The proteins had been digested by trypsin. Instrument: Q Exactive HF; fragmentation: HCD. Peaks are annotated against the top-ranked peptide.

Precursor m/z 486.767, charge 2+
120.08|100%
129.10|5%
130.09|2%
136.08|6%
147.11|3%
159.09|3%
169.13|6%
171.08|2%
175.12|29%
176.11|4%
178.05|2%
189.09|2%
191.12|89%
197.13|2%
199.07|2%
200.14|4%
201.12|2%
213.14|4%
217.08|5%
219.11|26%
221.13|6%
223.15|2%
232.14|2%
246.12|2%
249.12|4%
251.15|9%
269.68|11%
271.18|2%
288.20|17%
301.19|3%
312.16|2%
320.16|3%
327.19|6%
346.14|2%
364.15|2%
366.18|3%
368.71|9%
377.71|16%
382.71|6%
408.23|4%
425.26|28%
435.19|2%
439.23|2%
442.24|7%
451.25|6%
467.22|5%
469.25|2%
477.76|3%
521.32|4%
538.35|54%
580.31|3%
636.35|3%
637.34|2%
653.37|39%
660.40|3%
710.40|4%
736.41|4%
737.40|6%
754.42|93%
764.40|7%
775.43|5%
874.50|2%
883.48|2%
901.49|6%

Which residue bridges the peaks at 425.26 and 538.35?
The match is leucine or isoleucine (L/I): gap 113.09, residue mass 113.08.

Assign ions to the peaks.
imm(F) at 120.08, y1 at 175.12, internal-TD-CO at 189.09, a2 at 191.12, internal-TD-H2O at 199.07, internal-TD at 217.08, b2 at 219.11, internal-FT-CO at 221.13, internal-LH-CO at 223.15, internal-FT at 249.12, internal-LH at 251.15, y4²⁺ at 269.68, y2-NH3 at 271.18, y2 at 288.20, b3 at 320.16, y5²⁺ at 327.19, internal-FTD-H2O at 346.14, internal-FTD at 364.15, internal-DLH at 366.18, y6-H2O²⁺ at 368.71, y6²⁺ at 377.71, y3-NH3 at 408.23, y3 at 425.26, b4 at 435.19, y7-H2O²⁺ at 442.24, y7²⁺ at 451.25, internal-TDLH at 467.22, parent-H2O²⁺ at 477.76, y4-NH3 at 521.32, y4 at 538.35, y5-NH3 at 636.35, y5 at 653.37, y6-H2O at 736.41, y6-NH3 at 737.40, y6 at 754.42, y7-H2O at 883.48, y7 at 901.49

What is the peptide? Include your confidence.
AFTDLHLR
ID confidence: 99%
Competing matches: none found

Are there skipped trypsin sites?
There are none.

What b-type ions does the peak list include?
b2, b3 and b4.

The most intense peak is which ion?
The signal at m/z 120.08 is annotated imm(F): the immonium ion of phenylalanine.